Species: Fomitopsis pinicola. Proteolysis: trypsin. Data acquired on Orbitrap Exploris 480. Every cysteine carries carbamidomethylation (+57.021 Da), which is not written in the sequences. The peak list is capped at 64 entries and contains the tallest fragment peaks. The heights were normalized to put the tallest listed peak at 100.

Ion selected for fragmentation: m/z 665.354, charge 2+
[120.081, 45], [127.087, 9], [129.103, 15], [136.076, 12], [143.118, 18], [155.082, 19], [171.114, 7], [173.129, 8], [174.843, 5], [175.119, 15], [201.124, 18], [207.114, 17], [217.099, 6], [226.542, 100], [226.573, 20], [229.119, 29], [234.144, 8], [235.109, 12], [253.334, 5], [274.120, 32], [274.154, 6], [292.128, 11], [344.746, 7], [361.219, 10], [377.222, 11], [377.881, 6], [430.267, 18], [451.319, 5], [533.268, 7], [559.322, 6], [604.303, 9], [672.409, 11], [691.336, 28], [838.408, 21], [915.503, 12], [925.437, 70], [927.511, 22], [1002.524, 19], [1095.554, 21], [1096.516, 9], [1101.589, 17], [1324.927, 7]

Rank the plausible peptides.
VEVSNELAEAIR [99%]

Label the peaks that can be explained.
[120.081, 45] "unknown", [127.087, 9] "unknown", [129.103, 15] "unknown", [136.076, 12] "unknown", [143.118, 18] "unknown", [155.082, 19] "unknown", [171.114, 7] "unknown", [173.129, 8] "unknown", [174.843, 5] "unknown", [175.119, 15] "y1", [201.124, 18] "a2", [207.114, 17] "unknown", [217.099, 6] "unknown", [226.542, 100] "unknown", [226.573, 20] "unknown", [229.119, 29] "b2", [234.144, 8] "unknown", [235.109, 12] "unknown", [253.334, 5] "unknown", [274.120, 32] "unknown", [274.154, 6] "unknown", [292.128, 11] "unknown", [344.746, 7] "unknown", [361.219, 10] "unknown", [377.222, 11] "unknown", [377.881, 6] "unknown", [430.267, 18] "unknown", [451.319, 5] "unknown", [533.268, 7] "unknown", [559.322, 6] "y5", [604.303, 9] "unknown", [672.409, 11] "y6", [691.336, 28] "unknown", [838.408, 21] "unknown", [915.503, 12] "unknown", [925.437, 70] "unknown", [927.511, 22] "unknown", [1002.524, 19] "y9", [1095.554, 21] "unknown", [1096.516, 9] "unknown", [1101.589, 17] "y10", [1324.927, 7] "unknown"

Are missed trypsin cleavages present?
The peptide contains none.